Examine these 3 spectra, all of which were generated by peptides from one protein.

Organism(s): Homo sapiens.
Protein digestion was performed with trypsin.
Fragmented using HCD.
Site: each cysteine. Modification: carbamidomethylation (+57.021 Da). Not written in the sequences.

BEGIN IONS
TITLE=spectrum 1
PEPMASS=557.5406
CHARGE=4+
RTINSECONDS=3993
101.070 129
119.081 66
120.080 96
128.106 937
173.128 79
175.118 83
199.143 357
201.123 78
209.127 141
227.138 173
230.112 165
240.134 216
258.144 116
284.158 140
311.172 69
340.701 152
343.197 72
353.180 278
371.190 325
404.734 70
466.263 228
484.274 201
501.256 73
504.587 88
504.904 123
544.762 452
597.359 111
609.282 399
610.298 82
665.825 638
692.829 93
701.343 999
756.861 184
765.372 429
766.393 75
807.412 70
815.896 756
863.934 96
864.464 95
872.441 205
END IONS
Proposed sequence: (+42.01)-LAGSLLTQALESHAEGFRER - 0.99
Labelled peaks: imm Q 101.070; imm F 120.080; a1 128.106; int(SL-CO) 173.128; y1 175.118; a2 199.143; int(SL) 201.123; b2-H2O 209.127; b2 227.138; int(TQ) 230.112; int(GSL-H2O) 240.134; int(GSL) 258.144; b3 284.158; a4 343.197; b4-H2O 353.180; b4 371.190; b5-H2O 466.263; b5 484.274; y9 2+ 544.762; b6 597.359; y10 2+ 609.282; y11 2+ 665.825; y12-NH3 2+ 692.829; y12 2+ 701.343; y13-NH3 2+ 756.861; y13 2+ 765.372; y14 2+ 815.896; y15 2+ 872.441

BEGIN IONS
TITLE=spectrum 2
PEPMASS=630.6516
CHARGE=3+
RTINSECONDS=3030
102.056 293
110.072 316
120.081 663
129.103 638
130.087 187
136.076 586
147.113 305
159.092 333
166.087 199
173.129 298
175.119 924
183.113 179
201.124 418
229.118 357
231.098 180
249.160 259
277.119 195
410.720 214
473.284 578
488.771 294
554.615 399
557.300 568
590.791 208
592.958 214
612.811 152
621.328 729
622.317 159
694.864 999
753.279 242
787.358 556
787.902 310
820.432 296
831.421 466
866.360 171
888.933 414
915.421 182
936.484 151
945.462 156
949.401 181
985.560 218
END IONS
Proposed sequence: LN(+0.98)SWFQHRPPGAPPER - 0.99
Labelled peaks: imm E 102.056; imm H 110.072; imm F 120.081; imm W 159.092; y1 175.119; a2 201.124; b2 229.118; y8 2+ 410.720; y9 2+ 488.771; y14 3+ 554.615; y10 2+ 557.300; y15 3+ 592.958; y11-NH3 2+ 612.811; y11 2+ 621.328; y12 2+ 694.864; y13 2+ 787.902; y8 820.432; y14 2+ 831.421; y15 2+ 888.933

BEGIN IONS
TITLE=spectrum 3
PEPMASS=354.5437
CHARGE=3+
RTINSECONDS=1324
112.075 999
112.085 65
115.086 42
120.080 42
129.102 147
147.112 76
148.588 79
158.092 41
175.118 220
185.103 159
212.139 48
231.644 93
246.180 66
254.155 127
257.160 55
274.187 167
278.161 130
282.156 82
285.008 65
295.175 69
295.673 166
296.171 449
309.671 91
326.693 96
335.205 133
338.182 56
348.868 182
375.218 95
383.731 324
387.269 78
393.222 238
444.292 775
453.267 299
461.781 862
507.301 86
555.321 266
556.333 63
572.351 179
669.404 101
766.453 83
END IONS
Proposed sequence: (+42.01)-PRPPQGLVR - 0.99
Labelled peaks: a1 112.075; imm R-NH3 112.085; b2 2+ 148.588; y1-NH3 158.092; y1 175.118; y2-NH3 257.160; y2 274.187; b2-H2O 278.161; b2 296.171; b5 2+ 309.671; y6-NH3 2+ 326.693; y6 2+ 335.205; b6 2+ 338.182; precursor-NH3 3+ 348.868; b3-H2O 375.218; y7 2+ 383.731; y3 387.269; b3 393.222; y4 444.292; y8-NH3 2+ 453.267; y8 2+ 461.781; y5-NH3 555.321; y5 572.351; y6 669.404; y7 766.453

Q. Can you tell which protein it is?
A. Mannosyl-oligosaccharide glucosidase (MOGS, Q13724).

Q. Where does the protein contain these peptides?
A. LNSWFQHRPPGAPPER (281-296), LAGSLLTQALESHAEGFRER (352-371), PRPPQGLVR (666-674).

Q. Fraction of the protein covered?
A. The peptides cover 45 of the 837 residues, i.e. 5%.